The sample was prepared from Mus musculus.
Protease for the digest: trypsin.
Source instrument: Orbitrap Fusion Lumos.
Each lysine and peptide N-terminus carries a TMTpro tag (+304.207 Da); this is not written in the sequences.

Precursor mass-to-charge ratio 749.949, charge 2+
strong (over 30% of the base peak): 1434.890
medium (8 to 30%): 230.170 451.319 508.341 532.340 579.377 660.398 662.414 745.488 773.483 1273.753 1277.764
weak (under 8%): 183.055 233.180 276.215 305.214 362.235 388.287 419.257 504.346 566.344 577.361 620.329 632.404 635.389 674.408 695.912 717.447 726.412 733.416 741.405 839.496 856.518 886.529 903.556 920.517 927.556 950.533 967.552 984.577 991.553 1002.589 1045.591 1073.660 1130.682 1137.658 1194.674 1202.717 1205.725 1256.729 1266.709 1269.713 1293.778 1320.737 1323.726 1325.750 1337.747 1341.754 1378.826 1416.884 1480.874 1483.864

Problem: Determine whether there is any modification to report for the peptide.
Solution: Yes, oxidation on M6.

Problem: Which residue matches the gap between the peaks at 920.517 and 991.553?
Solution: Delta = 71.036; match: alanine (A) (residue mass 71.037).

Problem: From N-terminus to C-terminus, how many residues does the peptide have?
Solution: Its length is 9 residues.

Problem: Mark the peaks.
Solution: 305.214 -> intact tag, 362.235 -> b1, 419.257 -> b2, 451.319 -> y1, 504.346 -> a3, 508.341 -> y2, 532.340 -> b3, 579.377 -> y3, 632.404 -> a4, 660.398 -> b4, 662.414 -> y4-64, 726.412 -> y4, 745.488 -> a5, 773.483 -> b5, 839.496 -> y5, 856.518 -> b6-64, 903.556 -> y6-64, 920.517 -> b6, 927.556 -> b7-64, 950.533 -> y6-17, 967.552 -> y6, 984.577 -> b8-64, 991.553 -> b7, 1073.660 -> y8-64, 1137.658 -> y8

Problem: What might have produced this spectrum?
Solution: GGIQIM[Oxidation]AGK
Probability correct: 99%

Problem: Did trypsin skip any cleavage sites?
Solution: Zero.

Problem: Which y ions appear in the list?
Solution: y1, y2, y3, y4, y5, y6 and y8.

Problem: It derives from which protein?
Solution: Titin (Ttn, A2ASS6), residues 16901 to 16909.

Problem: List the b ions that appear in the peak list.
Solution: b1, b2, b3, b4, b5, b6 and b7.